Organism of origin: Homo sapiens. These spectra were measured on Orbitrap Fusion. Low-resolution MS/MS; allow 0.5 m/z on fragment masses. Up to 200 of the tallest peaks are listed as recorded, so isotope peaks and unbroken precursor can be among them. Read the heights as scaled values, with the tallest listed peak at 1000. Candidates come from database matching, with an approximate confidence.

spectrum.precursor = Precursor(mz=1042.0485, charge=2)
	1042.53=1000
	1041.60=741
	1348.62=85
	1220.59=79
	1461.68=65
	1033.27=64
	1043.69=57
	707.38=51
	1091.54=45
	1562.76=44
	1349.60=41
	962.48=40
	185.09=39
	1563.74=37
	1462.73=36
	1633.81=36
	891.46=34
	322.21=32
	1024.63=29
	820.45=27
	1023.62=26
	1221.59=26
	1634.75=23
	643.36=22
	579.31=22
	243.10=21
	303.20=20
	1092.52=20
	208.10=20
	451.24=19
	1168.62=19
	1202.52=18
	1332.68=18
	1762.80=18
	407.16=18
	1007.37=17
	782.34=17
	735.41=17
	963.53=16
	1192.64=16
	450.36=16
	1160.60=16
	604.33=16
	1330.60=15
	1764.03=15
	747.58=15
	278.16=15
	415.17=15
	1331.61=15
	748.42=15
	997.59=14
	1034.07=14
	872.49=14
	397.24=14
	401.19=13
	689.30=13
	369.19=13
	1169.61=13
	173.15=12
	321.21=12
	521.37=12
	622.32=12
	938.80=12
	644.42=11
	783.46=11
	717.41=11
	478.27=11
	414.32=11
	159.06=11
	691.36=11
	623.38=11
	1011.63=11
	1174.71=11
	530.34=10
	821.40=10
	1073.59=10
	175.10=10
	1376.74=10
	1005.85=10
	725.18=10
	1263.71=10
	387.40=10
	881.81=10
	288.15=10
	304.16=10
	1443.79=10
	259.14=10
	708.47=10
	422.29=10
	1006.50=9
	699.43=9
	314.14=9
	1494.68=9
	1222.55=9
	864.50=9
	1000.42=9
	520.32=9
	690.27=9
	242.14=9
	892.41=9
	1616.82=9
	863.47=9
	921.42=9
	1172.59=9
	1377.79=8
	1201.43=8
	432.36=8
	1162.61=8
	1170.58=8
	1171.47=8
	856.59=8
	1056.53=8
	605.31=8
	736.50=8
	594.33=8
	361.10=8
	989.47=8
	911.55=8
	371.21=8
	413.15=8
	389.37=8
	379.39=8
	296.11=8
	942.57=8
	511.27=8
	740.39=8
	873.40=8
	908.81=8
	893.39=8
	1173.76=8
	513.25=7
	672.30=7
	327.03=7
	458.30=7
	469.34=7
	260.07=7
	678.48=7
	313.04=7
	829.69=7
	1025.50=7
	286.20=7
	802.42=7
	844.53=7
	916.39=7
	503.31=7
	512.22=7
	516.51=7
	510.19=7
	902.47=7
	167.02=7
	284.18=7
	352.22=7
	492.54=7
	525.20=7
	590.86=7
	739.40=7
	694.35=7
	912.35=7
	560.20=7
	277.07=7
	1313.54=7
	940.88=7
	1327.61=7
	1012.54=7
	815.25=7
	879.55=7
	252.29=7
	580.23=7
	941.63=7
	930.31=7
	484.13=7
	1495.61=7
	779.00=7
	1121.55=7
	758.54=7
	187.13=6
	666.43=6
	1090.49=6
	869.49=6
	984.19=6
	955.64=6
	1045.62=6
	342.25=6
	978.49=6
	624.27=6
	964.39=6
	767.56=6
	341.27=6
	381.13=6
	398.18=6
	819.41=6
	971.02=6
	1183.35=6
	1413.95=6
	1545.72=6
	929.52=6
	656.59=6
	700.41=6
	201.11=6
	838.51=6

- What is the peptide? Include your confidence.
    AK(+8)LEATLQEEAAIQQEHR(+10) [0.99]

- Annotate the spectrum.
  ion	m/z
y(1)	185.09
b(2)	208.10
b(3)-H2O	303.20
b(3)	321.21
y(2)	322.21
a(4)	422.29
b(4)	450.36
y(3)	451.24
b(5)-H2O	503.31
b(5)	521.37
y(4)	579.31
y(4) isotope	580.23
a(6)	594.33
b(6)-H2O	604.33
b(6)	622.32
y(5)-H2O	689.30
y(5)	707.38
y(5) isotope	708.47
b(7)-H2O	717.41
b(7)	735.41
b(7) isotope	736.50
y(6)-H2O	802.42
y(6)	820.45
y(6) isotope	821.40
b(8)	863.47
y(7)	891.46
y(7) isotope	892.41
y(16)-H2O++	929.52
y(8)	962.48
y(8) isotope	963.53
y(17)++	1006.50
precursor-H2O++	1033.27
y(9)	1091.54
y(9) isotope	1092.52
b(10)	1121.55
b(11)	1192.64
y(10)	1220.59
y(10) isotope	1221.59
b(12)	1263.71
y(11)-H2O	1330.60
y(11)-H2O isotope	1331.61
y(11)	1348.62
y(11) isotope	1349.60
b(13)	1376.74
b(13) isotope	1377.79
y(12)	1461.68
y(12) isotope	1462.73
y(13)-NH3	1545.72
y(13)	1562.76
y(13) isotope	1563.74
y(14)-NH3	1616.82
y(14)	1633.81
y(14) isotope	1634.75
y(15)	1762.80

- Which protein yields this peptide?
  Mitochondrial proton/calcium exchanger protein (LETM1, O95202), residues 464 to 481.